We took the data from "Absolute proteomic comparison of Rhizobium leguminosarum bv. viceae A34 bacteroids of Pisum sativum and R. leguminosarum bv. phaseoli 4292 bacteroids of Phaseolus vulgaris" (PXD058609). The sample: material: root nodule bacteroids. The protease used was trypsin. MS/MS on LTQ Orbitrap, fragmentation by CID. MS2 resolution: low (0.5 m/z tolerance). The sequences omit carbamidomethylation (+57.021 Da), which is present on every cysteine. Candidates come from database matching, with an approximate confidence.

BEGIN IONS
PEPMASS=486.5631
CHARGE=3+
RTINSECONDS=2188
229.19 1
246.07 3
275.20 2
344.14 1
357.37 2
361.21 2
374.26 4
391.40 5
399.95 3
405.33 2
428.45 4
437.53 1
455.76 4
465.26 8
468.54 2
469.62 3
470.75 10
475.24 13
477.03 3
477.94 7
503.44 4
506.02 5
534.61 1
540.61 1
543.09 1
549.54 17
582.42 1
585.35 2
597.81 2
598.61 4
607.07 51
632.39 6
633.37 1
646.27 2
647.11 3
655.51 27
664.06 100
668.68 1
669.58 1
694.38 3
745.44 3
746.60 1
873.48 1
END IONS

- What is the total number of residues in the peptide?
  A total of 13 residues.

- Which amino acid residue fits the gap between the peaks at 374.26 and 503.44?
  gap=129.18; residue=glutamate (E); residue mass=129.04

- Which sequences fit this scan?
  MNDSHQIEEVGAK
How sure: near certain
Other contenders: none in contention

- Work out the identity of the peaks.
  {"y(3)": 275.20, "y(4)": 374.26, "y(5)": 503.44, "y(6)": 632.39, "y(7)": 745.44, "y(8)": 873.48, "y(9)^2+": 506.02, "y(10)^2+": 549.54, "y(11)^2+": 607.07, "y(12)^2+": 664.06, "b(2)": 246.07, "y(8)-H2O^2+": 428.45, "y(12)-NH3^2+": 655.51, "y(6) isotope": 633.37, "y(7) isotope": 746.60}